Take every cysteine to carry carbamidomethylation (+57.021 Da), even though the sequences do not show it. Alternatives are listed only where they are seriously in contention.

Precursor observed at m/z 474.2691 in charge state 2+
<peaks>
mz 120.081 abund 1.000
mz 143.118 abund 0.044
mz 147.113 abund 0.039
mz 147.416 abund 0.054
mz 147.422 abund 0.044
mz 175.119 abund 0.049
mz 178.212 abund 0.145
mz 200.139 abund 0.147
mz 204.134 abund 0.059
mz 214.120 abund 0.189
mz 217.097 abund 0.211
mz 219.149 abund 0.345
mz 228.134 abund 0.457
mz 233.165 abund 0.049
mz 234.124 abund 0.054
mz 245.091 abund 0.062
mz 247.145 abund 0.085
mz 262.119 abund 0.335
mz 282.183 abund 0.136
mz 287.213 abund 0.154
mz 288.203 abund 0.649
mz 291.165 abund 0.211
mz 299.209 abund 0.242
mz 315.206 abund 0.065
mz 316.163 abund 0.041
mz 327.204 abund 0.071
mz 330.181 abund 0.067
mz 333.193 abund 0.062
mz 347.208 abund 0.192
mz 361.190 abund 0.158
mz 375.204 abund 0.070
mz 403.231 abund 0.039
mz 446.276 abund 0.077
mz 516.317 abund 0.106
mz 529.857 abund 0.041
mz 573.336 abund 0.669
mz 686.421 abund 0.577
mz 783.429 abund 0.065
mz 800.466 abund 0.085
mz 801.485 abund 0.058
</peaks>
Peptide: FNLGLDLR
ID confidence: 99%
Other candidates: none
Formula: C43H70N12O12
Calculated monoisotopic mass: 946.5236 Da
Precursor error: +0.0 ppm
Share of listed intensity explained: 62%
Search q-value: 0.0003
Order not shown by the fragments: none
Annotation: 175.119: y1 +R; 288.203: y2 +L; 403.231: y3 +D; 516.317: y4 +L; 573.336: y5 +G; 686.421: y6 +L; 800.466: y7 +N; 262.119: b2 +FN; 375.204: b3 +L; 245.091: b2-NH3; 234.124: a2; 347.208: a3; 200.139: int. NL-CO; 228.134: int. NL; 120.081: immonium F

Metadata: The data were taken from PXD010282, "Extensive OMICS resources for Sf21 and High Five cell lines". Organisms in this study: Spodoptera frugiperda and Trichoplusia ni. Digestion: trypsin. Fragment m/z values are singly charged equivalents where a charge could be assigned, and as recorded otherwise.